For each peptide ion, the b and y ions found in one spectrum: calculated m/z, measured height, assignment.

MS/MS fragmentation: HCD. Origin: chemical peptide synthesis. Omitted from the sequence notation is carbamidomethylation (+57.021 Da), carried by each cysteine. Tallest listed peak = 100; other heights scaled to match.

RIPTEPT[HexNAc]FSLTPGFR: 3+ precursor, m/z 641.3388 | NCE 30
476.262|100 y4
777.425|79 y7
597.336|76 b5
577.309|56 y5
924.494|36 y8
690.393|31 y6
238.634|20 y4^2
175.119|19 y1
270.192|18 b2
289.158|5 y5^2
468.293|5 b4

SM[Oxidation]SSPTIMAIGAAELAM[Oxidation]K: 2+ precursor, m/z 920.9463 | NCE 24
1432.754|100 y14
806.408|81 y8
1121.569|81 y11
990.529|50 y10
716.881|42 y14^2
235.075|40 b2
919.492|36 y9
409.139|33 b4
1234.653|21 y12
720.323|20 b7
1035.485|18 b10
1606.818|17 y16
678.349|16 y6
1519.786|15 y15
749.386|12 y7
851.364|12 b8
922.401|12 b9
365.185|11 y3
322.107|10 b3
478.269|9 y4
294.148|8 y2
1335.701|8 y13
607.239|7 b6
607.312|7 y5
760.397|7 y15^2
803.913|5 y16^2
147.113|4 y1
1092.506|4 b11
1163.543|4 b12
1547.744|4 b16
1363.623|3 b14
1476.707|2 b15

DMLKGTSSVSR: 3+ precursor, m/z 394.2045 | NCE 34
175.119|100 y1
262.151|88 y2
693.353|67 y7
448.251|51 y4
361.219|47 y3
411.227|34 y8^2
535.283|25 y5
247.075|16 b2
467.769|8 y9^2
636.331|8 y6
821.448|4 y8
646.323|3 b6
360.159|2 b3

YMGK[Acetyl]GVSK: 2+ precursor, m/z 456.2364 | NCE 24
617.362|100 y6
748.402|29 y7
295.111|12 b2
234.145|5 y2
374.705|5 y7^2
390.235|5 y4
147.113|2 y1
560.340|2 y5

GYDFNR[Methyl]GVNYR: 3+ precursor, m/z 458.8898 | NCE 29
577.789|100 y9^2
520.275|34 y8^2
446.741|6 y7^2
221.092|4 b2
608.315|4 y5
175.119|3 y1
452.225|3 y3
336.119|1 b3
338.182|1 y2
551.294|1 y4

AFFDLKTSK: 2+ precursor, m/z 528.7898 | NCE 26
838.467|100 y7
419.737|52 y7^2
219.113|38 b2
493.271|34 y8^2
691.398|34 y6
576.372|16 y5
335.193|8 y3
463.287|8 y4
147.113|5 y1
481.208|5 b4
366.181|4 b3
234.145|3 y2
594.292|3 b5
910.467|3 b8
985.535|3 y8
823.435|2 b7

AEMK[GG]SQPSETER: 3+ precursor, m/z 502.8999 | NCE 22
718.337|100 y6
359.672|81 y6^2
653.806|58 y10^2
201.087|31 b2
789.356|23 b6
395.182|16 b6^2
621.284|15 y5
534.252|14 y4
588.286|13 y9^2
574.265|10 b4
405.209|9 y3
332.127|5 b3
467.217|4 y8^2
487.224|4 b8^2
661.297|4 b5
287.636|3 b4^2
443.708|3 b7^2
933.427|3 y8
175.119|2 y1
331.152|2 b5^2
304.162|1 y2
423.701|1 y7^2

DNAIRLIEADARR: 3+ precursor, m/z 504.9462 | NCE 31
201.632|100 y3^2
294.664|24 y5^2
1111.574|24 b10
925.510|11 b8
175.119|8 y1
230.077|7 b2
669.860|5 b12^2
301.114|4 b3
472.270|4 y8^2
642.381|4 y11^2
359.186|3 y6^2
517.284|3 y4
570.299|3 b5
588.321|3 y5
606.862|3 y10^2
683.383|3 b6
996.547|3 b9
259.146|2 y4^2
463.259|2 b8^2
556.291|2 b10^2
717.364|2 y6
796.468|2 b7

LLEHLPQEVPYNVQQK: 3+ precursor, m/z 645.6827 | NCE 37
606.361|100 b5
876.457|75 y7
493.277|71 b4
438.732|34 y7^2
616.341|33 y5
960.515|27 b8
779.405|26 y6
403.230|19 y3
502.298|19 y4
831.472|19 b7
275.171|13 y2
227.175|12 b2
147.113|8 y1
416.240|8 b7^2
480.761|6 b8^2
703.414|6 b6
352.211|3 b6^2
1059.583|3 b9
975.526|2 y8

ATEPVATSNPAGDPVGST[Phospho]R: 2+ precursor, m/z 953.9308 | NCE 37
696.308|100 y6
1036.446|58 y10
175.119|31 y1
868.356|22 y8
173.092|21 b2
498.256|18 b5
500.186|15 y4
399.187|10 b4
1409.606|10 y14

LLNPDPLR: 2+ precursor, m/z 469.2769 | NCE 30
597.336|100 y5
385.256|99 y3
711.378|92 y6
227.175|51 b2
299.171|28 y5^2
175.119|15 y1
341.218|13 b3
356.193|12 y6^2
500.283|10 y4
824.462|10 y7

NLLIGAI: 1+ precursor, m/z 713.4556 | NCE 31
341.218|100 b3
228.134|55 b2
373.245|9 y4
203.139|6 y2
260.160|6 y3
582.361|5 b6
454.302|4 b4
132.102|3 y1
486.329|3 y5
511.324|3 b5

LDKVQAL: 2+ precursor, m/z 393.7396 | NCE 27
673.388|100 y6
132.102|94 y1
558.361|37 y5
655.377|34 b6
203.139|29 y2
584.340|18 b5
331.198|12 y3
229.118|11 b2
328.192|10 b6^2
456.282|9 b4